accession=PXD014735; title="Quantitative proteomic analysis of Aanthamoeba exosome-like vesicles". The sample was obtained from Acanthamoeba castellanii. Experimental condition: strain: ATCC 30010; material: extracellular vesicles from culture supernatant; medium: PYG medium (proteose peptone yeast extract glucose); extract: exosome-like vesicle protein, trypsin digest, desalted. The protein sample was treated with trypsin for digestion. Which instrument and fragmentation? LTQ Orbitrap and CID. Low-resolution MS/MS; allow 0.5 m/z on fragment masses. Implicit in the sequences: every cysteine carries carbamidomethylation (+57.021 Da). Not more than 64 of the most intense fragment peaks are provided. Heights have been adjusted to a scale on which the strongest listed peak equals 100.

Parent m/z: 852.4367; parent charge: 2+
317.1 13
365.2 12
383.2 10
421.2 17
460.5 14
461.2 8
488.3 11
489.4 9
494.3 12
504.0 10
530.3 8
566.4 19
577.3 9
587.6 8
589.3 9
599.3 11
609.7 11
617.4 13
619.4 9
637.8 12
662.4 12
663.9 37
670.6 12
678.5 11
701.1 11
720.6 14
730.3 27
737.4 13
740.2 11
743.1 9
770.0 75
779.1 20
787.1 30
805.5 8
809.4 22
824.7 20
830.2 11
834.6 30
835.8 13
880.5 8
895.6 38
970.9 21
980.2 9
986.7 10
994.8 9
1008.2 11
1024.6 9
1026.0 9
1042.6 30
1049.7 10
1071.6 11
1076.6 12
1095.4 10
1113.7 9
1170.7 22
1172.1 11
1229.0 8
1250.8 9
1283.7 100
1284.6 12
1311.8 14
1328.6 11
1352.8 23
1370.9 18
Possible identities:
1. LVPLDATNAFQLSWE 0.99
PTMs: none | Monoisotopic mass: 1702.8566 Da | Intensity explained: 30% | Species: Acanthamoeba castellanii | Neutral mass: 1702.859 Da | Peptide ends: one end was not made by the enzyme | Order not shown by the fragments: L1-N8, W14-E15
Fragment ions: 1283.7 (b12), 895.6 (b9), 1042.6 (b10), 1352.8 (b13-H2O), 1170.7 (b11), 809.4 (y6), 1370.9 (b13), 421.2 (y3), 662.4 (y5), 1284.6 (b12 isotope), 1024.6 (b10-H2O), 880.5 (y7)